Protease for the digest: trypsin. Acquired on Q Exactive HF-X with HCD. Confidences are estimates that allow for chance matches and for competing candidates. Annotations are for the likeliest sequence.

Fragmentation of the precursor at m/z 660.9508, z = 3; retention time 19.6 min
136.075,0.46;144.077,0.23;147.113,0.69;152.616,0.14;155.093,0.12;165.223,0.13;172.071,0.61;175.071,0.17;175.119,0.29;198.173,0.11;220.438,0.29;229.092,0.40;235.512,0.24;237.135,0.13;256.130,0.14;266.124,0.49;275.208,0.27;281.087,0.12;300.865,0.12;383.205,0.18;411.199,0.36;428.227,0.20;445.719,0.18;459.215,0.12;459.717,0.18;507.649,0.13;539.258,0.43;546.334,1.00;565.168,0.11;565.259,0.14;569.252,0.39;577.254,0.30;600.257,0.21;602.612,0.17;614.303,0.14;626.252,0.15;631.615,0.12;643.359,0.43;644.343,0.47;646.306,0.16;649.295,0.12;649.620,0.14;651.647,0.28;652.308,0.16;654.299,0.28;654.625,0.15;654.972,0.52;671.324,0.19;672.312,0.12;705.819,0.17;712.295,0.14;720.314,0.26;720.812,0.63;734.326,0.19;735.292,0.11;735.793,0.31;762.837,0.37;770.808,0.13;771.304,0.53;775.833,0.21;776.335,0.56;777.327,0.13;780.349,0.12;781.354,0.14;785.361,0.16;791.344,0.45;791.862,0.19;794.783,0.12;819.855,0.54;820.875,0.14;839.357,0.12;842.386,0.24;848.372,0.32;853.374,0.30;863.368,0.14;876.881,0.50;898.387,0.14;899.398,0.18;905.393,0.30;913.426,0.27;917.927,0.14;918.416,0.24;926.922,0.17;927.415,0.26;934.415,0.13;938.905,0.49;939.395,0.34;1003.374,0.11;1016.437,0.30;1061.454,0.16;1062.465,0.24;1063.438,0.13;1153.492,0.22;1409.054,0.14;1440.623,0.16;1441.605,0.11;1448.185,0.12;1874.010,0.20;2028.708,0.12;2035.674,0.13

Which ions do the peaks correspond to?
175.119 → y1
614.303 → y8
671.324 → y9
785.361 → y10
842.386 → y11
913.426 → y12
1016.437 → y13
1153.492 → y14
577.254 → y14 2+
705.819 → y17 2+
734.326 → y18 2+
762.837 → y19 2+
791.344 → y20 2+
819.855 → y21 2+
848.372 → y22 2+
876.881 → y23 2+
905.393 → y24 2+
172.071 → b2
229.092 → b3
654.299 → y9-NH3
839.357 → y22-H2O 2+
144.077 → a2

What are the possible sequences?
NGGGGGGGGSGLHCAGNGGGGGGGPR
Confidence: very strong, 99%

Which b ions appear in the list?
b2 and b3.

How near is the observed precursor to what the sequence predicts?
A theoretical m/z of 660.9528 puts the error at -3.0 ppm.

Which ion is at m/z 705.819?
The identity of the m/z 705.819 peak is y17 2+: the last 17 residues (SGLHCAGNGGGGGGGPR), charge 2+.